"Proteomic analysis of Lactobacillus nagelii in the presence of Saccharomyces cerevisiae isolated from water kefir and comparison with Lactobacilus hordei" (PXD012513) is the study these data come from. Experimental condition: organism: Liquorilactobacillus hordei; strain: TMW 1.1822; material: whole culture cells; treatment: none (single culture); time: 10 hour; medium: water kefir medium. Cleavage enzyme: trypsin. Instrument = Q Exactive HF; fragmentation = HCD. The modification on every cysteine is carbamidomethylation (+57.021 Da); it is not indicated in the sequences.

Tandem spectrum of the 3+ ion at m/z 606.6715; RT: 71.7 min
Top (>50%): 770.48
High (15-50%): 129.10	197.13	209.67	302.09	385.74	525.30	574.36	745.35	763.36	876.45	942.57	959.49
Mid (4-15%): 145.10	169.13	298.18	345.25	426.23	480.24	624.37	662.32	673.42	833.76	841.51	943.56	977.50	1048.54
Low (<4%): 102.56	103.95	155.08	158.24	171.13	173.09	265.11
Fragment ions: y3 +VVK 345.25, y5 +TQ 574.36, y6 +V 673.42, y7 +P 770.48, y7²⁺ 385.74, y8 +A 841.51, y9 +T 942.57, b6 662.32, b7 +T 763.36, b8 +I 876.45, b9 +T 977.50, b10 +A 1048.54, y1-H2O 129.10, b7-H2O 745.35, b9-H2O 959.49, b9-H2O²⁺ 480.24, TA-CO internal 145.10, TA-H2O internal 155.08, PV-CO internal 169.13, TA internal 173.09, PV internal 197.13, PVT internal 298.18, PVTQ internal 426.23, PVTQV internal 525.30, PVTQVV internal 624.37
Matches:
1. KFEAGETITAPVTQVVK	99%
Chemical formula: C82H136N20O26; Theoretical neutral mass: 1816.9935 Da; Precursor error: -0.4 ppm; Backbone bonds with an ion: 8 of 16; Order not shown by the fragments: K1-E6, T13-Q14, V15-K17